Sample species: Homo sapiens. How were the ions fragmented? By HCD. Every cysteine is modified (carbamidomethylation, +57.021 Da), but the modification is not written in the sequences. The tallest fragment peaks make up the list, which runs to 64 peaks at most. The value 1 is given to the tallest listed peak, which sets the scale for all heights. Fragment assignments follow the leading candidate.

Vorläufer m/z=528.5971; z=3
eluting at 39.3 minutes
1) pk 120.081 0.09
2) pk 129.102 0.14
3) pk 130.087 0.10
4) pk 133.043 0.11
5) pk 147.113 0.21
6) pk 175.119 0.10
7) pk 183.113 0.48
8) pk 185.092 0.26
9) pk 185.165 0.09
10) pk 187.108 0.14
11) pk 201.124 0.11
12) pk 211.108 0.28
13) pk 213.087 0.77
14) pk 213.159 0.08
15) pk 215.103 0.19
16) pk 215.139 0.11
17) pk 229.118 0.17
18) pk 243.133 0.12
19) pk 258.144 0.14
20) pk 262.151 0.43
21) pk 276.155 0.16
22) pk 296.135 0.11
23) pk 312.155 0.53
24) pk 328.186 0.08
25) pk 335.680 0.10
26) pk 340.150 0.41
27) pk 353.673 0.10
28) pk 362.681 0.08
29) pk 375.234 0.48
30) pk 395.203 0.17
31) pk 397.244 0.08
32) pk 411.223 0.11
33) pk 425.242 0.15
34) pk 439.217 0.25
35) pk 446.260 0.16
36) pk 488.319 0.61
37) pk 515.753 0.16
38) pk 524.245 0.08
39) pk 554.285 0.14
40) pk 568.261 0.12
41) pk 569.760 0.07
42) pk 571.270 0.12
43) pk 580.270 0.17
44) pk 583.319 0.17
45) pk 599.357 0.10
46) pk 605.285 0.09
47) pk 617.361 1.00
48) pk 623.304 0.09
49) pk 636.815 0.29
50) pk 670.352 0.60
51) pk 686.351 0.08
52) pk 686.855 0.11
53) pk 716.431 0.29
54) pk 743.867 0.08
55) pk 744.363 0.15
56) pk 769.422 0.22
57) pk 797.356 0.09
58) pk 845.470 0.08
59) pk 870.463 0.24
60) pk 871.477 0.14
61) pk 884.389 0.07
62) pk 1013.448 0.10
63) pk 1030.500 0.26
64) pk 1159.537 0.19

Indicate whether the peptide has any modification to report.
No reportable modification.

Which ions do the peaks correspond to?
147.113: y1; 276.155: y2; 446.260: y4; 583.319: y5; 670.352: y6; 335.680: y6^2; 769.422: y7; 870.463: y8; 1030.500: y9; 515.753: y9^2; 1159.537: y10; 580.270: y10^2; 636.815: y11^2; 686.351: y12^2; 743.867: y13^2; 213.087: b2; 312.155: b3; 425.242: b4; 554.285: b5; 569.760: b10^2; 605.285: b11^2; 129.102: y1-H2O; 130.087: y1-NH3; 258.144: y2-H2O; 571.270: y10-H2O^2; 797.356: b7-H2O; 185.092: a2; 397.244: a4; 183.113: internal TV-H2O; 185.165: internal VL-CO; 187.108: internal VS; 201.124: internal TV; 211.108: internal VE-H2O; 213.159: internal VL; 215.103: internal DV; 215.139: internal LE-CO; 229.118: internal VE; 243.133: internal LE; 296.135: internal SHA; 328.186: internal DVL; 395.203: internal VSHA; 133.043: imm C(cam); 686.855: y12^2 isotope; 744.363: y13^2 isotope

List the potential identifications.
PDVLECTVSHAVEK (confidence 0.99)

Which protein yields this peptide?
Glutamate--cysteine ligase regulatory subunit (GCLM, P48507), residues 67 to 80.